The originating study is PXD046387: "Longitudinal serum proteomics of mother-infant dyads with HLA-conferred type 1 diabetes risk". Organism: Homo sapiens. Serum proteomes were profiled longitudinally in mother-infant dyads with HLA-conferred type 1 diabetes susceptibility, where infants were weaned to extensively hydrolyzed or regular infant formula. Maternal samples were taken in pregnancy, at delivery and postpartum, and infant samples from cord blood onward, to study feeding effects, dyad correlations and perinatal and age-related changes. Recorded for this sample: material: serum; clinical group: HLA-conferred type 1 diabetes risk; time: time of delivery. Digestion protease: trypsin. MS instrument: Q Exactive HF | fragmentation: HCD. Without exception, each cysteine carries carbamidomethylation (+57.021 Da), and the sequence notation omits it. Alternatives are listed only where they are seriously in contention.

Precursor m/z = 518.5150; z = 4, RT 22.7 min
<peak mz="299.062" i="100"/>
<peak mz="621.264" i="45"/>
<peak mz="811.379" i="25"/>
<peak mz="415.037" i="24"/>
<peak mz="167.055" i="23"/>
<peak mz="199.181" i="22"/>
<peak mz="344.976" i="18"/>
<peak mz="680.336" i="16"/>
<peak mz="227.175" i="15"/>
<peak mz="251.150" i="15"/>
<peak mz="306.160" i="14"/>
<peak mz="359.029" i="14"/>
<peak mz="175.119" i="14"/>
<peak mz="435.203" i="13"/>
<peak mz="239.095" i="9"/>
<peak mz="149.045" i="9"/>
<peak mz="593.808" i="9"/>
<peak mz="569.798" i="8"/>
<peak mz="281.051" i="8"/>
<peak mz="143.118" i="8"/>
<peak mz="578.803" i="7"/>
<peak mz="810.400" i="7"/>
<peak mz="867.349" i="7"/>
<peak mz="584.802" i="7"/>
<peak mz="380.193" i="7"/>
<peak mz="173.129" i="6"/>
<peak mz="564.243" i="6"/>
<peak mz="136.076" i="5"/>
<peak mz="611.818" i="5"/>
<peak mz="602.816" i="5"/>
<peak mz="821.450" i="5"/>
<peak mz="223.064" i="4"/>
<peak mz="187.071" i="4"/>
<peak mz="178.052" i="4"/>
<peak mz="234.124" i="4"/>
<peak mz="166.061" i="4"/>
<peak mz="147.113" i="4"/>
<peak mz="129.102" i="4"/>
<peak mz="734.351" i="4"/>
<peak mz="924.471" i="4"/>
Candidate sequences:
  LHELQEK[Hex]LSPLGEEMR [0.85]
Chemical formula: C88H147N23O32S
Mass error: +0.3 ppm
Share of listed intensity explained: 24%
From protein: Apolipoprotein A-I (APOA1, P02647)
Residues: 158-173
Taxon: Homo sapiens
Observed mass: 2070.031 Da
Residues whose order the peaks leave open: L1-H2, L4-P10
Fragment assignments: 175.12: y1; 251.15: b2; 306.16: y2; 380.19: b3; 435.20: y3; 564.24: y4; 611.82: b9-18^2; 621.26: y5; 734.35: y6